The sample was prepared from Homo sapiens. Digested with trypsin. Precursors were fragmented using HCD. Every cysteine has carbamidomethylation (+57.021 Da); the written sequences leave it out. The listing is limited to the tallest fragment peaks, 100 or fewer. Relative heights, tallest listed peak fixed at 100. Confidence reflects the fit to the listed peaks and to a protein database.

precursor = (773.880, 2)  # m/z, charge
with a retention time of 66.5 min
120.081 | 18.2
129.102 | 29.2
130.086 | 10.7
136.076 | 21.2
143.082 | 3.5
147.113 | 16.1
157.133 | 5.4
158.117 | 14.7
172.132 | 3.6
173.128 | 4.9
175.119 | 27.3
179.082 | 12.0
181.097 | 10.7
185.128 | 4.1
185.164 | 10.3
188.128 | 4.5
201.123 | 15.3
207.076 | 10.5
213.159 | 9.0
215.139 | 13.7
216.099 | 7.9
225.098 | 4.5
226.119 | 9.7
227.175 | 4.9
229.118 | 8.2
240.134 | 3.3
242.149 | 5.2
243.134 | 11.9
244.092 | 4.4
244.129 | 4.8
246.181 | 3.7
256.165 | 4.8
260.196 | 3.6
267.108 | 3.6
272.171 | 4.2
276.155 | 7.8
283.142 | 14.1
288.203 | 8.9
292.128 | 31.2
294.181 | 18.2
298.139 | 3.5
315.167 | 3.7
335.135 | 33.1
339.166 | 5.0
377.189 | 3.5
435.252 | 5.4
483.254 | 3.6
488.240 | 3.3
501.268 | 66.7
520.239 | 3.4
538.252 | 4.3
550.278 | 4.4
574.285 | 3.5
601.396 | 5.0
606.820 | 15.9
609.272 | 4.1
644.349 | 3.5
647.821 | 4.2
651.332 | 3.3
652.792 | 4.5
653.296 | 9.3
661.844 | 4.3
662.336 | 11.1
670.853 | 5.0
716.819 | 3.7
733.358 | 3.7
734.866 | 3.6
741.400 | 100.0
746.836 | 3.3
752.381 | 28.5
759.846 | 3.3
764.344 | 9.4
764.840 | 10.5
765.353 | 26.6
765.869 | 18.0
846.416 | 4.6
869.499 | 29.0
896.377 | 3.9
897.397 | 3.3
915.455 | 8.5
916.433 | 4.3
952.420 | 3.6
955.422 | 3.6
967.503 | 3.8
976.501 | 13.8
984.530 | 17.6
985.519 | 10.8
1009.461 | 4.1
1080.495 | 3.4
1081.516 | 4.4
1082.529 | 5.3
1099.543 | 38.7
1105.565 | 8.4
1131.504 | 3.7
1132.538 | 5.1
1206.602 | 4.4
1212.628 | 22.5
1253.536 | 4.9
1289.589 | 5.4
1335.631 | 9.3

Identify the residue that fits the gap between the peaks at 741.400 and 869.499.
Observed difference: 128.099. Matching residue: lysine (K). Residue mass: 128.095.

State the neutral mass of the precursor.
Applying (m/z − 1.00728) × 2 yields 1545.745 Da.

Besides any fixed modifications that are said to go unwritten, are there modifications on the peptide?
Yes. On the peptide: carbamylation on the N-terminus.

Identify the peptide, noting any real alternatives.
[Carbamyl]-YQIDDKPNNQIR - 99%

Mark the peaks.
Y immonium 136.076
y1 175.119
a1 179.082
b1 207.076
y2 288.203
b2 335.135
y7²⁺ 435.252
y9²⁺ 550.278
y10²⁺ 606.820
y5 644.349
y11-H2O²⁺ 661.844
y11-NH3²⁺ 662.336
y11²⁺ 670.853
y6 741.400
y7 869.499
y8-NH3 967.503
y8 984.530
y9-NH3 1082.529
y9 1099.543
b9 1131.504
y10 1212.628